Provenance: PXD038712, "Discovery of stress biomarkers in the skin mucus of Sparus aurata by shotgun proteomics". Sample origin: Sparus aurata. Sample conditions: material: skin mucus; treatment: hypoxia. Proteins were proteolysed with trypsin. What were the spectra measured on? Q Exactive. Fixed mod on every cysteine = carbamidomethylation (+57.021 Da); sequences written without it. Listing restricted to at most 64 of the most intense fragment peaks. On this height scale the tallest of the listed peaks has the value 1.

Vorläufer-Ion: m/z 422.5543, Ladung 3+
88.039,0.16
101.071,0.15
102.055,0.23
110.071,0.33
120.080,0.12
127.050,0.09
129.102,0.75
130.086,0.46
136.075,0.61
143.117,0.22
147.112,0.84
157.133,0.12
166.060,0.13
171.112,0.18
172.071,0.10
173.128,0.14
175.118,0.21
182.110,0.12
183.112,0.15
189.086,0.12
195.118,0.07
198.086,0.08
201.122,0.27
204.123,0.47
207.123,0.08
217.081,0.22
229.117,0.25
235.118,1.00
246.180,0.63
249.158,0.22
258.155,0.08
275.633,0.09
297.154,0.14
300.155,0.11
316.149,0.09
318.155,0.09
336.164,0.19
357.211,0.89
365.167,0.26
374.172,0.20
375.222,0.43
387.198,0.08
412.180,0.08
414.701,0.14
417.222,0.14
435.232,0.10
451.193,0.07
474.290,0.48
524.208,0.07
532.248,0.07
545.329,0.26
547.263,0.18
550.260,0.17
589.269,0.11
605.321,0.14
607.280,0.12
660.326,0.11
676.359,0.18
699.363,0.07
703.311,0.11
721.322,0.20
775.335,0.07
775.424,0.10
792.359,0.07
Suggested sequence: PHTVDGNAVEVK
Conf.: 0.99
PTMs: none | Calculated monoisotopic mass: 1264.6412 Da | Matched intensity: 68% | Organism: Sparus aurata | Observed mass: 1264.641 Da
Assignments:
88.039,immonium D
102.055,immonium E
110.071,immonium H
129.102,y1-H2O
130.086,y1-NH3
143.117,int. AV-CO
147.112,y1
171.112,int. AV
172.071,int. GN
173.128,int. TV-CO
183.112,int. TV-H2O
201.122,int. TV
207.123,a2
229.117,int. VE
235.118,b2
246.180,y2
275.633,b5++
300.155,int. AVE
316.149,int. TVD
318.155,b3-H2O
336.164,b3
357.211,y3-H2O
375.222,y3
417.222,b4-H2O
435.232,b4
474.290,y4
532.248,b5-H2O
545.329,y5
550.260,b5
589.269,b6-H2O
607.280,b6
699.363,y7-NH3
703.311,b7-H2O
721.322,b7
775.335,b8-NH3
792.359,b8